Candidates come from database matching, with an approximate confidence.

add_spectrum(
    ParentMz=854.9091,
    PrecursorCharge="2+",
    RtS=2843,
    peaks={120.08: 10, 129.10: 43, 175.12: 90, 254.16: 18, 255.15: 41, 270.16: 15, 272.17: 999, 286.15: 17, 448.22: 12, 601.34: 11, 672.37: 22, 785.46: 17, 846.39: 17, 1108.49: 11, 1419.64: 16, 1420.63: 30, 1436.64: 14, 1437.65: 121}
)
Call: KYD[Carbamidomethyl]NC[Carbamidomethyl]WLALTDPR - 0.25 / K[Carbamidomethyl]YDNC[Carbamidomethyl]WLALTDPR - 0.10 / something else - 0.65
Ions assigned, assuming the first: 175.12 y1, 254.16 y2-H2O, 255.15 y2-NH3, 272.17 y2, 601.34 y5, 672.37 y6, 785.46 y7, 846.39 prec-NH3(2+), 1108.49 b8, 1419.64 b11-H2O, 1420.63 b11-NH3, 1437.65 b11

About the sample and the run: Sample source (organism): Homo sapiens. The proteins had been digested by trypsin. Spectra were acquired by HCD fragmentation; the instrument was Q Exactive.